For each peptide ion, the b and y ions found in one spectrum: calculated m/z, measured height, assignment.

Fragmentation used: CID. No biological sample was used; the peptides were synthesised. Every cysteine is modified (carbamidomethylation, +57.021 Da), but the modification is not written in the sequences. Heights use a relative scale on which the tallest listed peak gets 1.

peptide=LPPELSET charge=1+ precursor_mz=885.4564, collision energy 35
437.239=0.370 b4
449.224=0.020 y4
550.324=0.520 b5
637.356=0.230 b6
675.320=0.470 y6
766.398=1.000 b7
772.372=0.670 y7

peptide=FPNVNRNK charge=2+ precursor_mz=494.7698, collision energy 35
245.128=0.100 b2
261.156=0.150 y2
359.171=0.040 b3
364.696=0.030 b6++
372.709=0.280 y6++
417.257=0.040 y3
421.236=1.000 y7++
421.717=0.510 b7++
458.240=0.090 b4
531.300=0.230 y4
572.283=0.010 b5
630.368=0.140 y5
728.384=0.090 b6
744.411=0.350 y6
841.464=0.040 y7
842.427=0.090 b7

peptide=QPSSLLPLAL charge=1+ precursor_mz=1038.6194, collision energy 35
413.276=0.660 y4
513.267=0.070 b5
526.360=0.220 y5
626.351=1.000 b6
639.444=0.010 y6
723.404=0.040 b7
726.476=0.020 y7
813.508=0.040 y8
836.488=0.190 b8
907.525=0.820 b9
910.561=0.040 y9

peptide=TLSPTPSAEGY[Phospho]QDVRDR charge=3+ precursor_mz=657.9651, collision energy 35
215.139=0.050 b2
302.171=0.040 b3
545.315=0.010 y4
736.812=0.050 y12++
787.336=0.050 y13++
835.862=0.470 y14++
879.378=1.000 y15++

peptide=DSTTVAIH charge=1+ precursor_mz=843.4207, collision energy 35
269.161=0.224 y2
304.114=0.012 b3
340.198=0.459 y3
405.162=0.024 b4
439.266=0.118 y4
504.230=0.141 b5
540.314=0.224 y5
575.267=1.000 b6
641.362=0.106 y6
688.351=0.553 b7
728.394=0.659 y7